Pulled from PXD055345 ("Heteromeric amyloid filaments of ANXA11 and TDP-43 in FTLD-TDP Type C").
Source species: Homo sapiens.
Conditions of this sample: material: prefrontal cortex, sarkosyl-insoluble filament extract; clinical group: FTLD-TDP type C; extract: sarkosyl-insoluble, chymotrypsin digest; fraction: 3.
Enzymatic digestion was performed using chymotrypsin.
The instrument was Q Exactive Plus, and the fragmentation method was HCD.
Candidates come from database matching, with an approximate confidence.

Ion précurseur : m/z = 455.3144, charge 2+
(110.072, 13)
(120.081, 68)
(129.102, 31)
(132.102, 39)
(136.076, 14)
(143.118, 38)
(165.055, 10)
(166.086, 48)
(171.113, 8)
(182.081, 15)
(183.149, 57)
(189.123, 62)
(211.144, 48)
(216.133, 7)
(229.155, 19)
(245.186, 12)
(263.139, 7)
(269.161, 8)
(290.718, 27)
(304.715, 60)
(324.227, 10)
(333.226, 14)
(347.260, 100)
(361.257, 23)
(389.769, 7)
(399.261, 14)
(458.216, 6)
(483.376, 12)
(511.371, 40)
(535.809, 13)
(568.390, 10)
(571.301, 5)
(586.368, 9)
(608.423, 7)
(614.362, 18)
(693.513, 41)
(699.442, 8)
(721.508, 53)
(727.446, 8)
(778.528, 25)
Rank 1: KRLLPIGL - 99%
Chemical formula: C43H80N12O9
Error: -3.2 ppm
Matched intensity: 40%
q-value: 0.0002
Measured neutral mass: 908.614 Da
What each peak is: 189.123 [y2]; 304.715 [b5^2]; 721.508 [b6]; 693.513 [a6]; 511.371 [b4]; 132.102 [y1]; 778.528 [b7]; 361.257 [b6^2]; 399.261 [y4]; 483.376 [a4]; 324.227 [int(LLP)]; 171.113 [y2-H2O]; 389.769 [b7^2]; 608.423 [b5]